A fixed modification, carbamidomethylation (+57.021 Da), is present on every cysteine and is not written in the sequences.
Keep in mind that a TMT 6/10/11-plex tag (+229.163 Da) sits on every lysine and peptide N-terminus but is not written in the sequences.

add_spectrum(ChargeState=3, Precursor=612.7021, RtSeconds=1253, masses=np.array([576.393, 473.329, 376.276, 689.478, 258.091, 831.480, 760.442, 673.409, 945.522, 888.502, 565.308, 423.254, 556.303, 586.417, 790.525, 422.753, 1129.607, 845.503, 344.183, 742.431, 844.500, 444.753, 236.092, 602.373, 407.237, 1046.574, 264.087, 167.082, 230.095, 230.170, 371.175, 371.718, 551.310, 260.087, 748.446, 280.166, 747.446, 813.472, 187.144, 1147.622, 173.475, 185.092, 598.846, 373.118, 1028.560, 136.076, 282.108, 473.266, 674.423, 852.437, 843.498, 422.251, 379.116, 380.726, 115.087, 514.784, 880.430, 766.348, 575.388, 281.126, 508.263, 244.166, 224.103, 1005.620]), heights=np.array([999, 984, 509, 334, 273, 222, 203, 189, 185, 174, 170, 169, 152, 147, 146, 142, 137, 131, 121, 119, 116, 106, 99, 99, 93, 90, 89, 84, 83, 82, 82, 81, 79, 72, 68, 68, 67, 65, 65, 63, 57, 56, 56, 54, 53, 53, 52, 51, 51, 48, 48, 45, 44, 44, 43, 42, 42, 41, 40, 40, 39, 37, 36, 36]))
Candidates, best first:
#1 TLGTASAGGTTITVK | 0.99
Chemical formula: C74[13C]8H144N18[15N]2O26; Precursor mass error: +4.1 ppm; Explained intensity: 57%; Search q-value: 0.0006; Neutral mass: 1835.084 Da; Order not fixed by the main ion series: T1-T4, T13-V14
Matched peaks:
376.276: y1
576.393: y3
689.478: y4
790.525: y5
1005.620: y8
602.373: b4
673.409: b5
760.442: b6
831.480: b7
888.502: b8
945.522: b9
1046.574: b10
1147.622: b11
742.431: b6-18
813.472: b7-18
1028.560: b10-18
1129.607: b11-18
473.329: a3
230.170: tag ion

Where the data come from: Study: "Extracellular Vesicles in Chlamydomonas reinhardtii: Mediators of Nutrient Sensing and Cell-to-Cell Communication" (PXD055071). The biological material was derived from Chlamydomonas reinhardtii. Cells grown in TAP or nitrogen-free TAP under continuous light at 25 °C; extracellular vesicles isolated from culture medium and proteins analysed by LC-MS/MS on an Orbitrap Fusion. Conditions of this sample: material: extracellular vesicles from culture medium. Protease for the digest: trypsin. Fragmentation by HCD; spectra measured on Orbitrap Fusion.